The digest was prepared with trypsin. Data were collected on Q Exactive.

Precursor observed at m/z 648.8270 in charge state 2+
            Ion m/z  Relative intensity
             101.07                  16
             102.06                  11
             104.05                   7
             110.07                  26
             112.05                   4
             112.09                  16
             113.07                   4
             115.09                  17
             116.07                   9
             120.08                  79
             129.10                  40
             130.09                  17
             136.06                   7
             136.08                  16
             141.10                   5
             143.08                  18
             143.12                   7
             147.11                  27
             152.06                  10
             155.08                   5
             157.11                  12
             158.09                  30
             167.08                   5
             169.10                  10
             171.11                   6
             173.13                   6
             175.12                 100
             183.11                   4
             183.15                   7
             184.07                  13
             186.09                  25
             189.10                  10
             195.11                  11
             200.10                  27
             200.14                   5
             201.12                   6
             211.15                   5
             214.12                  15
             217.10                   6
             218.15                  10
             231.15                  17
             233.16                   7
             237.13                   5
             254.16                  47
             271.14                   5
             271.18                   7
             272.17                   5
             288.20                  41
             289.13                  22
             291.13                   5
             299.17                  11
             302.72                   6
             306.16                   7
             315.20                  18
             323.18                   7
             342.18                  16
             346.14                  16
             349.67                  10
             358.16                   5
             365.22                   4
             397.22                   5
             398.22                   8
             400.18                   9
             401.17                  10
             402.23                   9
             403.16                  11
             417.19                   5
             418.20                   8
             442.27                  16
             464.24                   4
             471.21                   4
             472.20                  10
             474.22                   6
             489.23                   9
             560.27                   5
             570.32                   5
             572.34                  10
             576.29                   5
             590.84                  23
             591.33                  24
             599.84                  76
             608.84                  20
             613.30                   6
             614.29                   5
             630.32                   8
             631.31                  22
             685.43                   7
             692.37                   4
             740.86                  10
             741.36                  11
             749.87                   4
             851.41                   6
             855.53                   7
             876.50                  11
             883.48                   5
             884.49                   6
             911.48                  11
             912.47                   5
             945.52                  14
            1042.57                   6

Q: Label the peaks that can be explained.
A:
101.07	immonium Q
102.06	immonium E
112.09	immonium R-NH3
120.08	immonium F
157.11	y1-H2O+
158.09	y1-NH3+
175.12	y1+
237.13	b2-NH3+
254.16	b2+
271.18	y2-NH3+
288.20	y2+
323.18	b3-H3PO4+
599.84	precursor-H3PO4++
692.37	y5+
876.50	y7+
911.48	b8-H3PO4+
945.52	y8-H3PO4+
1042.57	y9-H3PO4+

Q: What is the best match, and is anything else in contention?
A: RPS(ph)AIFQELR, 99%

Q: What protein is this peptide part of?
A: C2H2-type domain-containing protein (NCU09252, Q7SF58), residues 460 to 469.